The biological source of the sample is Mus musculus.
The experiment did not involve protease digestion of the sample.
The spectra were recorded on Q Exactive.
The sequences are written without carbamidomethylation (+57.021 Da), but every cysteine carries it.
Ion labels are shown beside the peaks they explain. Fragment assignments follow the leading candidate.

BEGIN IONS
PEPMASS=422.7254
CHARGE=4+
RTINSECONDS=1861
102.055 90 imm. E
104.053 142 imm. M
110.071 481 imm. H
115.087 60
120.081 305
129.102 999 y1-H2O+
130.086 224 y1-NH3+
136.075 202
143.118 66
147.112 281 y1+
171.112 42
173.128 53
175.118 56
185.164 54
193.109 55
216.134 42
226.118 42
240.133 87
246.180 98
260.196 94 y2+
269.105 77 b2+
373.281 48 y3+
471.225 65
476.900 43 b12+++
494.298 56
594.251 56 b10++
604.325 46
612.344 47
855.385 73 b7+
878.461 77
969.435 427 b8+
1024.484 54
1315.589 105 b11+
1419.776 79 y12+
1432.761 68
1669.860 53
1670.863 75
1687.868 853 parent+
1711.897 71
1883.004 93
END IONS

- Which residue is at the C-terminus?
  Lysine, symbol K.

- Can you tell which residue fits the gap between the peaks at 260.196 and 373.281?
  Gap 113.085: leucine or isoleucine (L/I), residue mass 113.084.

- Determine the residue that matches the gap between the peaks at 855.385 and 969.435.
  The gap comes to 114.050. The residue that fits is asparagine (N), residue mass 114.043.

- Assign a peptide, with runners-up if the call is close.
  HMMIRGENMSKILK
Estimated confidence: 0.99

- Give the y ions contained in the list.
  y1, y2, y3 and y12.

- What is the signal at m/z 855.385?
  m/z 855.385 is assigned as b7+, that is, the first 7 residues (HMMIRGE), charge 1+.

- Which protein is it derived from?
  Asparagine--tRNA ligase, cytoplasmic (Nars1, Q8BP47), residues 245 to 258.